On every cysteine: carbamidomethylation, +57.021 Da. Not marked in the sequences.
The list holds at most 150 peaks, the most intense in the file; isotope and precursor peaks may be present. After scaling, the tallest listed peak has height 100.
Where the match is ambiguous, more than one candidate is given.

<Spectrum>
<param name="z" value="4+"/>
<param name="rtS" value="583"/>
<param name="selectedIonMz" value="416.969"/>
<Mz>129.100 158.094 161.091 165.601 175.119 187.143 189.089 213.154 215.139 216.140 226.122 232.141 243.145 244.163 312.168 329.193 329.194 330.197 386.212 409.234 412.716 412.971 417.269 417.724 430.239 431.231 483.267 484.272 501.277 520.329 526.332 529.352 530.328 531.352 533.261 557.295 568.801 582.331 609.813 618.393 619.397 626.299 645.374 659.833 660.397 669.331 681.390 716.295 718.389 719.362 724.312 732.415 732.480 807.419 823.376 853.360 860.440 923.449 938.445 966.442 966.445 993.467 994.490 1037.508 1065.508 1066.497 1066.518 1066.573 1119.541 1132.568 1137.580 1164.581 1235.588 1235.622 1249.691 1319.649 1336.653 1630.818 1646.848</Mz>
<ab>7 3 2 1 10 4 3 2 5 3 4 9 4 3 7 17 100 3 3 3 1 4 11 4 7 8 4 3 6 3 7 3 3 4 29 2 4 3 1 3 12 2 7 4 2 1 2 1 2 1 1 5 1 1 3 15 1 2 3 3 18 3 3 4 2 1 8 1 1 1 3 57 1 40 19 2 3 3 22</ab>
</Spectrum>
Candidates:
1. NKDTCPHIVVATPGR, very high
Monoisotopic mass: 1663.8464 Da
Share of listed intensity explained: 45%
Stretches of unproven order: N1-K2, D3-P6
Explained peaks:
158.094  y1-17
175.119  y1
226.122  b2-17
232.141  y2
243.145  b2
312.168  y3-17
329.193  y3
330.197  y3 isotope
412.716  precursor-17^4
430.239  y4
483.267  y5-18
501.277  y5
533.261  b9^2
582.331  y6-18
659.833  b12-18^2
716.295  b6
853.360  b7
938.445  a8
966.445  b8
1065.508  b9
1164.581  b10
1235.622  b11
1319.649  b12-17
1336.653  b12

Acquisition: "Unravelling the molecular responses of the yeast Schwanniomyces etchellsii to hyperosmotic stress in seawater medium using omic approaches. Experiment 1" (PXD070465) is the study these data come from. Recorded for this sample: organism: Schwanniomyces etchellsii; strain: CECT 11406; material: yeast cells. enzyme=trypsin. What were the spectra measured on? TripleTOF 6600+.